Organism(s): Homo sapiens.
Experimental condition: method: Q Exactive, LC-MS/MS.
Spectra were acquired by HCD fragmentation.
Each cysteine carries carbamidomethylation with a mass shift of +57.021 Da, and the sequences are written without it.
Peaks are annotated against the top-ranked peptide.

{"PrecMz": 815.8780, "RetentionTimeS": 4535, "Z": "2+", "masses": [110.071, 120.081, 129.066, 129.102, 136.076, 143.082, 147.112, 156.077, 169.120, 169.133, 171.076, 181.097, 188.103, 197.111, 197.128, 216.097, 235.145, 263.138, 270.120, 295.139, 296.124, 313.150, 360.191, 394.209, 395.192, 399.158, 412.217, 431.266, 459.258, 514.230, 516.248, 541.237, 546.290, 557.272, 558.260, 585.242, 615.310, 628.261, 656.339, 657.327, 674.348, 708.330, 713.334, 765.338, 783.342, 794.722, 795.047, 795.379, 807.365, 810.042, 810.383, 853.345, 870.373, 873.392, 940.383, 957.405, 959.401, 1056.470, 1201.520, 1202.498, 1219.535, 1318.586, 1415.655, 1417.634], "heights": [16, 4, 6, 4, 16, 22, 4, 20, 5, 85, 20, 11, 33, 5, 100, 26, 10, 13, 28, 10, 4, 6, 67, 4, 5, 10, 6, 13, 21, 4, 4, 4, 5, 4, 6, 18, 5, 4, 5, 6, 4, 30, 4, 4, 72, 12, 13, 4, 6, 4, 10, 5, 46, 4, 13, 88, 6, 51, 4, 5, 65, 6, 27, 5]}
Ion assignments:
- 156.08: y1+
- 270.12: y2+
- 399.16: y3+
- 585.24: y4+
- 783.34: y6+
- 870.37: y7+
- 957.41: y8+
- 1056.47: y9+
- 1219.54: y10+
- 1415.66: y12+
- 708.33: y12++
- 216.10: b2+
- 313.15: b3+
- 412.22: b4+
- 674.35: b6+
- 765.34: y6-H2O+
- 853.35: y7-NH3+
- 940.38: y8-NH3+
- 1201.52: y10-H2O+
- 1202.50: y10-NH3+
- 295.14: b3-H2O+
- 296.12: b3-NH3+
- 394.21: b4-H2O+
- 395.19: b4-NH3+
- 557.27: b5-H2O+
- 558.26: b5-NH3+
- 656.34: b6-H2O+
- 657.33: b6-NH3+
- 188.10: a2+
- 807.37: precursor-NH3++
- 169.13: int(PV-CO)
- 197.13: int(PV)
- 235.15: int(VY-CO)
- 263.14: int(VY)
- 360.19: int(PVY)
- 459.26: int(PVYV)
- 514.23: int(PTWE)
- 546.29: int(PVYVS)
- 110.07: immonium H
- 136.08: immonium Y
Possible peptides:
* NTPVYVSSPTWENH (prob. 0.99)
PTMs: none
Elemental formula: C73H103N19O24
Precursor error: -0.5 ppm
Intensity explained: 84%
Source protein: Aspartate aminotransferase, cytoplasmic (GOT1, P17174)
Position in protein: 131-144
Precursor neutral mass: 1629.741 Da
Residues whose order the peaks leave open: N1-T2, P9-T10